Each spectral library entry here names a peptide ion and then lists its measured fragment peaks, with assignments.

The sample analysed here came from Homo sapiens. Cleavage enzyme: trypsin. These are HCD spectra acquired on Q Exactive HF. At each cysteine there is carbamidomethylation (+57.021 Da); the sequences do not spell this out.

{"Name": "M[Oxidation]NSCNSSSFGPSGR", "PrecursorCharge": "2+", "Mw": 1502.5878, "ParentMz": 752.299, "moz": [110.073, 129.103, 136.077, 140.921, 141.103, 147.115, 157.110, 158.094, 169.099, 171.078, 175.120, 186.839, 198.090, 201.126, 215.117, 217.065, 223.808, 226.128, 226.157, 232.143, 245.062, 257.094, 261.158, 262.087, 270.111, 279.183, 285.120, 290.149, 297.193, 314.187, 331.108, 349.120, 405.165, 413.211, 416.230, 437.145, 456.224, 462.201, 473.251, 481.217, 503.230, 578.272, 582.289, 603.295, 620.320, 621.314, 624.280, 625.266, 653.274, 674.307, 688.342, 707.349, 710.329, 710.799, 724.869, 725.356, 734.367, 735.345, 739.313, 794.383, 796.339, 844.353, 853.351, 872.870, 881.415, 930.376, 970.405, 978.447, 978.909, 979.409, 984.397, 995.461, 1038.567, 1059.467, 1121.450, 1138.484, 1146.556, 1155.493, 1242.525, 1276.457, 1356.617, 1367.521, 1368.559], "h": [30, 86, 21, 7, 27, 9, 8, 18, 33, 10, 100, 8, 17, 25, 11, 36, 7, 11, 72, 20, 13, 7, 12, 59, 8, 12, 8, 57, 22, 11, 8, 23, 8, 8, 35, 8, 11, 9, 75, 7, 18, 8, 44, 17, 42, 17, 9, 11, 14, 8, 22, 44, 11, 9, 9, 13, 49, 53, 10, 58, 15, 23, 58, 30, 53, 12, 11, 13, 34, 53, 40, 59, 8, 9, 12, 11, 10, 59, 53, 12, 9, 16, 15], "ann": ["", "", "", "", "", "", "y1-H2O", "y1-NH3", "", "", "y1", "", "b2-CH4SO", "", "y2-NH3", "", "", "", "", "y2", "b2-NH3", "", "", "b2", "", "", "b3-CH4SO", "", "", "", "b3-H2O", "b3", "", "", "y4", "", "y5-NH3", "", "y5", "", "", "", "", "y6-NH3", "y6", "", "", "", "", "", "", "y7", "", "", "", "", "", "", "", "y8", "", "", "", "", "y9", "", "", "", "", "", "", "y10", "", "", "", "", "", "y11", "y12", "", "", "", ""]}
Conf.: 99%

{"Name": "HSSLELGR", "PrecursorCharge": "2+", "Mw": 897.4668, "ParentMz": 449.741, "moz": [110.072, 112.088, 115.088, 116.073, 120.082, 129.103, 130.087, 133.043, 136.077, 141.067, 147.114, 149.046, 150.047, 151.043, 152.084, 156.079, 158.094, 159.078, 159.095, 159.114, 166.062, 167.057, 169.054, 171.077, 173.093, 173.130, 175.120, 179.094, 185.095, 185.130, 186.089, 186.125, 187.110, 187.146, 189.089, 195.090, 197.106, 197.130, 199.108, 201.126, 204.137, 207.091, 207.115, 215.117, 215.142, 225.044, 225.099, 227.043, 230.118, 232.144, 249.055, 253.096, 258.097, 260.201, 274.190, 285.158, 291.065, 308.092, 328.985, 330.226, 343.018, 343.236, 345.016, 345.226, 346.996, 360.033, 361.028, 363.027, 364.026, 392.726, 421.223, 431.208, 433.086, 440.738, 474.274, 516.290, 527.316, 532.299, 541.283, 554.264, 557.299, 571.318, 577.277, 583.302, 587.351, 615.357, 619.310, 626.375, 645.375, 664.346, 668.408, 674.388, 703.355, 715.434, 743.397, 760.418, 761.418, 771.407, 784.381, 785.366], "h": [100, 4, 4, 4, 8, 18, 7, 2, 10, 2, 12, 10, 3, 10, 2, 2, 7, 4, 3, 12, 2, 3, 4, 3, 3, 7, 22, 3, 2, 2, 7, 3, 3, 7, 2, 3, 7, 4, 2, 4, 3, 3, 3, 3, 3, 3, 21, 4, 4, 2, 4, 4, 2, 3, 6, 3, 6, 8, 6, 2, 15, 2, 20, 7, 2, 3, 29, 47, 10, 2, 3, 6, 3, 15, 2, 7, 3, 3, 2, 3, 3, 3, 3, 3, 5, 7, 3, 3, 3, 5, 4, 28, 3, 3, 7, 3, 54, 10, 6, 4], "ann": ["immonium H", "immonium R-NH3", "", "", "", "", "", "", "", "", "", "", "", "", "", "", "y1-NH3", "", "", "", "", "", "", "", "", "", "y1", "", "", "", "", "", "", "", "", "", "a2", "", "", "", "", "b2-H2O", "", "y2-NH3", "", "", "b2", "", "", "y2", "", "", "", "", "", "", "", "", "", "", "", "", "", "y3", "", "", "", "", "", "", "", "", "", "p-H2O^2", "y4", "", "", "", "", "b5", "", "", "", "", "y5", "", "", "", "", "", "", "y6", "", "", "y7-H2O", "", "y7", "", "", ""]}
Conf.: 99%